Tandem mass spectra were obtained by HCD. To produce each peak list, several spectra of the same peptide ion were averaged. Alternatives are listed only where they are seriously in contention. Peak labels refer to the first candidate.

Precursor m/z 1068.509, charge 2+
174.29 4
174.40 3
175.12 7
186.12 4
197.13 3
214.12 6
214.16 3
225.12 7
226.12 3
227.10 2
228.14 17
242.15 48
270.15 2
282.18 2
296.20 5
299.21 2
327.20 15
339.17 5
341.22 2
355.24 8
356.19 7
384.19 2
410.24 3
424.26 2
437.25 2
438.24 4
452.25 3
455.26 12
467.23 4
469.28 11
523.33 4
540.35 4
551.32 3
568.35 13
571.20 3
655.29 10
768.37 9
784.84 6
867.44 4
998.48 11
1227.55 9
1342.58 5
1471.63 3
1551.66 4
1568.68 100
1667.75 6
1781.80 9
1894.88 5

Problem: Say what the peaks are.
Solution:
175.12 → y1 +R
467.23 → y3 +YE
655.29 → y5 +GM
768.37 → y6 +L
867.44 → y7 +V
998.48 → y8 +M
1227.55 → y10 +ND
1342.58 → y11 +D
1471.63 → y12 +E
1568.68 → y13 +P
784.84 → y13^2
1667.75 → y14 +V
1781.80 → y15 +N
1894.88 → y16 +I
242.15 → b2 +IQ
355.24 → b3 +I
469.28 → b4 +N
568.35 → b5 +V
1551.66 → y13-NH3
225.12 → b2-NH3
452.25 → b4-NH3
551.32 → b5-NH3
214.16 → a2
540.35 → a5
186.12 → internal-NV-CO
197.13 → internal-VP
214.12 → internal-NV
227.10 → internal-PE
228.14 → internal-IN
327.20 → internal-INV
356.19 → internal-QIN
424.26 → internal-INVP
455.26 → internal-QINV
571.20 → internal-PEDND

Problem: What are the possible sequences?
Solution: IQINVPEDNDMVLGMYER (confidence 99%)

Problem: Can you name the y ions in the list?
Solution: y1, y3, y5, y6, y7, y8, y10, y11, y12, y13, y14, y15 and y16.

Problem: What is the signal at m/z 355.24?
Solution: m/z 355.24 is identified as b3, representing the first 3 residues (IQI), charge 1+.

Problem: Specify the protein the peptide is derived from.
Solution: Acetyltransferase YpeA (ypeA, P76539), residues 103 to 120.